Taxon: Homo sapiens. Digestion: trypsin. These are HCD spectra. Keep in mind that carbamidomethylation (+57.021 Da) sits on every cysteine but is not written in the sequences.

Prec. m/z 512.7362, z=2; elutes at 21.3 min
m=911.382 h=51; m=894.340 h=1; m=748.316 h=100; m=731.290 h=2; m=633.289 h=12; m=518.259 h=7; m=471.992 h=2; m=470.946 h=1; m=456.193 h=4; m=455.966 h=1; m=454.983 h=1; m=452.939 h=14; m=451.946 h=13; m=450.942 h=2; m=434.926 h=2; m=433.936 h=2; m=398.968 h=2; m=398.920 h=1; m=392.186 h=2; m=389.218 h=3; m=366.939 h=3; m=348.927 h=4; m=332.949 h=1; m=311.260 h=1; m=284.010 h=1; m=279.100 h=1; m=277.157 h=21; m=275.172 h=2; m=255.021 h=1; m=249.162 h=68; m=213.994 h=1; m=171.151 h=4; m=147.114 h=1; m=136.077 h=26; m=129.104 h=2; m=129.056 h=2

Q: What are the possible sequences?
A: IYDDENQK
Confidence: near certain
Other candidates: -

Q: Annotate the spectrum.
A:
  748.316 y6
  249.162 a2
  911.382 y7
  136.077 imm(Y)
  277.157 b2
  633.289 y5
  518.259 y4
  456.193 y7(2+)
  389.218 y3
  392.186 b3
  275.172 y2
  731.290 y6-17
  129.104 y1-18
  147.114 y1
  279.100 internal YD

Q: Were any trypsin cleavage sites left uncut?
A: No site was missed.

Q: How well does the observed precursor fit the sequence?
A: By calculation the m/z is 512.7327, which means an error of +6.8 ppm.

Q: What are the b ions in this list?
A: b2 and b3.

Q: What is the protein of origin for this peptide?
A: Nuclear RNA export factor 2 (NXF2, Q9GZY0), residues 184 to 191; the same sequence is also encoded elsewhere (other genes: 1).